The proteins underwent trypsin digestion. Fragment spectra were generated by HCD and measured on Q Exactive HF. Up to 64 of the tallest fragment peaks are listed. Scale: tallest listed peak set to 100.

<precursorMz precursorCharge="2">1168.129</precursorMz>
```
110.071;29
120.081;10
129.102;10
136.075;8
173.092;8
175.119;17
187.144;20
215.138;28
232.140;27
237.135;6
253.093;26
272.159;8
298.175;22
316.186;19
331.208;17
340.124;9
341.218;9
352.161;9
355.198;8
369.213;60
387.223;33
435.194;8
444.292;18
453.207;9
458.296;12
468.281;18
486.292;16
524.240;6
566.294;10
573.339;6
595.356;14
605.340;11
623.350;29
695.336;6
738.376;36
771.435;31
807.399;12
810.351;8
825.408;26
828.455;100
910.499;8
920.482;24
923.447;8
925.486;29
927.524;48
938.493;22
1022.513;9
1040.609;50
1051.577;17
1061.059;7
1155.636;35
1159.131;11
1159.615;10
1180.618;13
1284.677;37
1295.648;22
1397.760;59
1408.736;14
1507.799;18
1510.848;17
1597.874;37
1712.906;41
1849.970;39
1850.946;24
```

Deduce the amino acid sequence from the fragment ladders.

Precursor at m/z 1168.129 and 2+, hence neutral mass 2334.243 Da.

With water plus a proton (19.018) as the starting point, the y ladder from the C-terminus reads:
y1 175.119: +156.101 = R
y2 232.140: +57.021 = G
y3 331.208: +99.068 = V
y4 444.292: +113.084 = L/I
y5 573.339: +129.047 = E
y7 771.435: +198.096 = tentatively P + T, order unknown
y8 828.455: +57.020 = G
y9 927.524: +99.069 = V
y10 1040.609: +113.085 = L/I
y11 1155.636: +115.027 = D
y12 1284.677: +129.041 = E
y13 1397.760: +113.083 = L/I
y14 1510.848: +113.088 = L/I
y15 1597.874: +87.026 = S
y16 1712.906: +115.032 = D
y17 1849.970: +137.064 = H
Gap between the last y ion and the whole peptide (MH+): 485.28 = an unresolved gap

b ions: N-terminus first, starting mass one proton (1.007):
b2 215.138: +214.131 = tentatively L/I + T, order unknown
b3 316.186: +101.048 = T
b4 387.223: +71.037 = A
b5 486.292: +99.069 = V
b6 623.350: +137.058 = H
b7 738.376: +115.026 = D
b8 825.408: +87.032 = S
b9 938.493: +113.085 = L/I
b10 1051.577: +113.084 = L/I
b11 1180.618: +129.041 = E
b12 1295.648: +115.030 = D
b13 1408.736: +113.088 = L/I
b14 1507.799: +99.063 = V

Sequence with mass gaps: [gap 214.131]TAVHDSLLEDLVG[gap 198.096]ELVGR. L = Leu or Ile.

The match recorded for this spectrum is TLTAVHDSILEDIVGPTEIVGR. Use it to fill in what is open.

Gap 214.131 -> TL (214.132)
Gap 198.096 -> PT (198.100)
Its calculated mass is 2334.243 Da, and the precursor gives 2334.243.

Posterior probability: 0.99
Marked peaks: 175.12: y1 | 232.14: y2 | 331.21: y3 | 444.29: y4 | 573.34: y5 | 771.44: y7 | 828.46: y8 | 927.52: y9 | 1040.61: y10 | 1155.64: y11 | 1284.68: y12 | 1397.76: y13 | 1510.85: y14 | 1597.87: y15 | 1712.91: y16 | 1849.97: y17 | 925.49: y17(2+) | 1061.06: y20(2+) | 215.14: b2 | 316.19: b3 | 387.22: b4 | 486.29: b5 | 623.35: b6 | 738.38: b7 | 825.41: b8 | 938.49: b9 | 1051.58: b10 | 1180.62: b11 | 1295.65: b12 | 1408.74: b13 | 1507.80: b14 | 910.50: y9-NH3 | 298.18: b3-H2O | 369.21: b4-H2O | 468.28: b5-H2O | 605.34: b6-H2O | 807.40: b8-H2O | 920.48: b9-H2O | 187.14: a2 | 458.30: a5 | 595.36: a6 | 1159.13: precursor-H2O(2+) | 1159.62: precursor-NH3(2+) | 173.09: int TA | 237.14: int VH | 253.09: int HD | 272.16: int TAV | 340.12: int HDS | 352.16: int VHD | 355.20: int VGPT | 453.21: int HDSI | 110.07: H immonium